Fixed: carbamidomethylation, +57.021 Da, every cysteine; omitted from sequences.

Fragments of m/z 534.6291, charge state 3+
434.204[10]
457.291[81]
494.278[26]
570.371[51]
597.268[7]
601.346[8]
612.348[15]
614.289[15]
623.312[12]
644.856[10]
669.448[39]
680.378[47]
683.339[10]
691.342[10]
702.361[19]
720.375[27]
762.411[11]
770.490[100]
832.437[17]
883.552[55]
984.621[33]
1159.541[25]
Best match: LEASGCTLTVLPGRK
Reliability: almost certain
Formula: C68H120N20O22S
Monoisotopic mass: 1600.8607 Da
Error: +3.0 ppm
Cleavages seen: 8 of 14
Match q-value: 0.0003
Residues whose order the peaks leave open: L1-E2, G5-C6, T7-L8, P12-K15
Assigned peaks:
434.204[10] "unknown"
457.291[81] "y4"
494.278[26] "unknown"
570.371[51] "y5"
597.268[7] "unknown"
601.346[8] "y11++"
612.348[15] "unknown"
614.289[15] "unknown"
623.312[12] "unknown"
644.856[10] "y12++"
669.448[39] "y6"
680.378[47] "y13++"
683.339[10] "unknown"
691.342[10] "unknown"
702.361[19] "unknown"
720.375[27] "unknown"
762.411[11] "unknown"
770.490[100] "y7"
832.437[17] "unknown"
883.552[55] "unknown"
984.621[33] "y9"
1159.541[25] "unknown"

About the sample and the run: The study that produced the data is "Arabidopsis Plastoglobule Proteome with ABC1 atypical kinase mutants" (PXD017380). The sample is from Arabidopsis thaliana. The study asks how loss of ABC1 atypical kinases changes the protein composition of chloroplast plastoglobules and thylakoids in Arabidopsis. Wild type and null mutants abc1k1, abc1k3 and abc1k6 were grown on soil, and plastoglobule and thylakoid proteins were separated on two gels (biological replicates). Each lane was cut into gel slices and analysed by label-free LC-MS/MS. Sample conditions: strain: Col-0; time: 2.5 weeks growth; medium: soil, 16 hour photoperiod. The digest was prepared with trypsin. Instrument for these spectra: Q Exactive.